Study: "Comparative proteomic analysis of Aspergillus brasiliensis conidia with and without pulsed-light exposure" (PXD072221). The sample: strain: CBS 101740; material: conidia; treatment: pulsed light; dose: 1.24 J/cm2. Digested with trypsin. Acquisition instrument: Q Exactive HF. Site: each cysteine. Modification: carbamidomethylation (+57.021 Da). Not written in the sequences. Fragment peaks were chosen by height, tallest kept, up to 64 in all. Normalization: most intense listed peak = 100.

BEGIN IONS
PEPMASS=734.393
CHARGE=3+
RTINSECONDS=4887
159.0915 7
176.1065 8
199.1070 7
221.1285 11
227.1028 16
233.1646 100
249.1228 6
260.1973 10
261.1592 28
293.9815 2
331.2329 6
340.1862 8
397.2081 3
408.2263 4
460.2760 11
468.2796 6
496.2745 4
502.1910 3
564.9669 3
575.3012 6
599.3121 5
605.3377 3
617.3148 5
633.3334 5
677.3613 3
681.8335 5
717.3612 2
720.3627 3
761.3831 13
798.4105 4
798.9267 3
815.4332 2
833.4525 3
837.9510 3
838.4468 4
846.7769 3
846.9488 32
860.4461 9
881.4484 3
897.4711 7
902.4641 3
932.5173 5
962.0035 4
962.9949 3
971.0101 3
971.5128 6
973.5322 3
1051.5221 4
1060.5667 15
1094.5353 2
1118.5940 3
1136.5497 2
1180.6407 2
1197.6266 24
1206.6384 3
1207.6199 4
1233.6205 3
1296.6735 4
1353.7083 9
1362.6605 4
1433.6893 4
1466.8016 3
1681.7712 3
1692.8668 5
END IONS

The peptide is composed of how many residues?
Length: 19 residues.

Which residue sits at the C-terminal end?
Lysine (K)

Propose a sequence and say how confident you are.
FIFTPELGVHSLVWDEALK (confidence 99%)

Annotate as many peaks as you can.
159.0915 (W immonium); 199.1070 (int TP); 221.1285 (int FT-CO); 227.1028 (int PE); 233.1646 (a2); 249.1228 (int FT); 260.1973 (y2); 261.1592 (b2); 331.2329 (y3); 340.1862 (int PEL); 397.2081 (int PELG); 408.2263 (b3); 460.2760 (y4); 496.2745 (int PELGV); 502.1910 (int WDEA); 575.3012 (y5); 599.3121 (y10++); 633.3334 (int PELGVH); 677.3613 (y12++); 717.3612 (b6-H2O); 761.3831 (y6); 798.4105 (y14++); 837.9510 (y15-H2O++); 838.4468 (y15-NH3++); 846.9488 (y15++); 860.4461 (y7); 897.4711 (y16++); 962.0035 (y17-H2O++); 971.0101 (y17++); 971.5128 (y17++ isotope); 973.5322 (y8); 1060.5667 (y9); 1197.6266 (y10); 1296.6735 (y11); 1353.7083 (y12); 1466.8016 (y13); 1692.8668 (y15)

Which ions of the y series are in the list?
y2, y3, y4, y5, y6, y7, y8, y9, y10, y11, y12, y13, y14, y15, y16 and y17.

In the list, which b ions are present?
b2 and b3.

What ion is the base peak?
m/z 233.1646 is labelled a2, which refers to the first 2 residues (FI), charge 1+, minus CO.

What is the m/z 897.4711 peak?
Peak m/z 897.4711 -> y16++: the last 16 residues (TPELGVHSLVWDEALK), charge 2+.